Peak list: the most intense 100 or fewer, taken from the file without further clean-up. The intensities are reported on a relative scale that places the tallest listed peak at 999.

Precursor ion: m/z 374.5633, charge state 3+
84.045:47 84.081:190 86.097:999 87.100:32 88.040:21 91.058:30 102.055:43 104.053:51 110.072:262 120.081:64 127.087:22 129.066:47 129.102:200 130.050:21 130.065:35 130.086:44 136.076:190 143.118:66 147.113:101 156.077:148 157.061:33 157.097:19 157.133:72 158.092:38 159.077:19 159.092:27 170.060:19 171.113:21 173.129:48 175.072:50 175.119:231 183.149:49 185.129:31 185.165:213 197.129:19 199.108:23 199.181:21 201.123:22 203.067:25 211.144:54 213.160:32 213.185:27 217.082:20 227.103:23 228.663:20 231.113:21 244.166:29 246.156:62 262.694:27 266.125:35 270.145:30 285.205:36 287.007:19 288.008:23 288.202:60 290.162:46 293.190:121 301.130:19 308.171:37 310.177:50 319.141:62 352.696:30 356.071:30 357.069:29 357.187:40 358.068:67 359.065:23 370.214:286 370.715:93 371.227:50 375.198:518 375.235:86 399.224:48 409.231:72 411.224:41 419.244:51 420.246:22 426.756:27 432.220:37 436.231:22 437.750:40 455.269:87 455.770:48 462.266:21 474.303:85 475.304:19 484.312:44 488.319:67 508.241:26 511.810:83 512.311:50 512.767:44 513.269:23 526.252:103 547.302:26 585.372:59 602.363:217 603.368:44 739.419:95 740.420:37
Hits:
1. VLGIHQVTVR (0.99)
Modifications: none
Precursor mass error: -3.2 ppm
Bonds covered: 7 of 9
Observed mass: 1120.668 Da
Order not fixed by the main ion series: V7-V9
Fragment annotation:
y1: 175.119
y4: 474.303
y5: 602.363
y6: 739.419
y6++: 370.214
y7++: 426.756
y8++: 455.269
y9++: 511.810
b2: 213.160
y1-NH3: 158.092
a2: 185.165
int LG-CO: 143.118
int LG: 171.113
int VT-CO: 173.129
int VT: 201.123
int HQ: 266.125
int GIH: 308.171
int GIHQ: 436.231
immonium Q-NH3: 84.045
immonium L/I: 86.097
immonium H: 110.072
immonium L/I isotope: 87.100
y6++ isotope: 370.715
y8++ isotope: 455.770
y4 isotope: 475.304
y9++ isotope: 512.311
y5 isotope: 603.368
y6 isotope: 740.420

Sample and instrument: The biological material was derived from Arabidopsis thaliana. Sample details: material: seedlings; time: 8 days growth, 6 h biotin labelling; medium: liquid medium; extract: streptavidin-purified biotinylated proteins, on-bead trypsin digest. Digest: trypsin. The experiment used Q Exactive Plus as its mass spectrometer.